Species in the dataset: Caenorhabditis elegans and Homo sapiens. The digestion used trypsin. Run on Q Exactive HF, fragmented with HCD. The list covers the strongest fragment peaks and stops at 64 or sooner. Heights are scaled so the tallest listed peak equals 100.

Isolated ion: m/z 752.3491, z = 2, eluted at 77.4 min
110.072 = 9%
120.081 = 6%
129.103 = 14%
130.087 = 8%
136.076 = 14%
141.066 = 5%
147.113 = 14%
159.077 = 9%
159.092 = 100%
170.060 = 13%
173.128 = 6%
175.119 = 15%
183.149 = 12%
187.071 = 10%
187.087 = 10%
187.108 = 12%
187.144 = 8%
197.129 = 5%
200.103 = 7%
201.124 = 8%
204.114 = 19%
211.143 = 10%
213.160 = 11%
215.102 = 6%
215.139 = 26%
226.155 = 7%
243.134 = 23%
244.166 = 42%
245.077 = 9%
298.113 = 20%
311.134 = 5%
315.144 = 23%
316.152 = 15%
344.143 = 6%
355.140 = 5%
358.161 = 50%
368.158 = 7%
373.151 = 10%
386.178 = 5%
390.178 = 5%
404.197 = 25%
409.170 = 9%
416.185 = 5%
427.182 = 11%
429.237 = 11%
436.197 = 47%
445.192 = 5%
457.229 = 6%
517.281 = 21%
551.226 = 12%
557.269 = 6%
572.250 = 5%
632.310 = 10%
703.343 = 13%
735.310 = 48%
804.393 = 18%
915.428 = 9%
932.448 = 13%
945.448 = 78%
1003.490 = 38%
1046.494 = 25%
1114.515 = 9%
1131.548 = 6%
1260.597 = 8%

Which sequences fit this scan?
#1 GEWQAQTADLC[+57.0215]PK | 0.99

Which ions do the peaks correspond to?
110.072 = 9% [?]
120.081 = 6% [?]
129.103 = 14% [y1-H2O]
130.087 = 8% [y1-NH3]
136.076 = 14% [?]
141.066 = 5% [?]
147.113 = 14% [y1]
159.077 = 9% [a2]
159.092 = 100% [immonium W]
170.060 = 13% [?]
173.128 = 6% [?]
175.119 = 15% [?]
183.149 = 12% [?]
187.071 = 10% [b2]
187.087 = 10% [?]
187.108 = 12% [?]
187.144 = 8% [?]
197.129 = 5% [?]
200.103 = 7% [?]
201.124 = 8% [?]
204.114 = 19% [?]
211.143 = 10% [?]
213.160 = 11% [?]
215.102 = 6% [?]
215.139 = 26% [?]
226.155 = 7% [y2-H2O]
243.134 = 23% [?]
244.166 = 42% [y2]
245.077 = 9% [?]
298.113 = 20% [?]
311.134 = 5% [?]
315.144 = 23% [?]
316.152 = 15% [?]
344.143 = 6% [?]
355.140 = 5% [b3-H2O]
358.161 = 50% [?]
368.158 = 7% [?]
373.151 = 10% [b3]
386.178 = 5% [?]
390.178 = 5% [?]
404.197 = 25% [y3]
409.170 = 9% [?]
416.185 = 5% [?]
427.182 = 11% [?]
429.237 = 11% [?]
436.197 = 47% [?]
445.192 = 5% [?]
457.229 = 6% [?]
517.281 = 21% [y4]
551.226 = 12% [?]
557.269 = 6% [y10-H2O++]
572.250 = 5% [b5]
632.310 = 10% [y5]
703.343 = 13% [y6]
735.310 = 48% [?]
804.393 = 18% [y7]
915.428 = 9% [y8-NH3]
932.448 = 13% [y8]
945.448 = 78% [?]
1003.490 = 38% [y9]
1046.494 = 25% [?]
1114.515 = 9% [y10-NH3]
1131.548 = 6% [y10]
1260.597 = 8% [?]
Likely interfering peptide: IEDVTPIPSDC[+57.0215]TR, charge 2, m/z 751.86; its peaks: 175.12 -> y1, 243.13 -> b2, 358.16 -> b3, 436.20 -> y3, 457.23 -> b4, 551.23 -> y4, 735.31 -> y6, 945.45 -> y8, 1046.49 -> y9, 1260.60 -> y11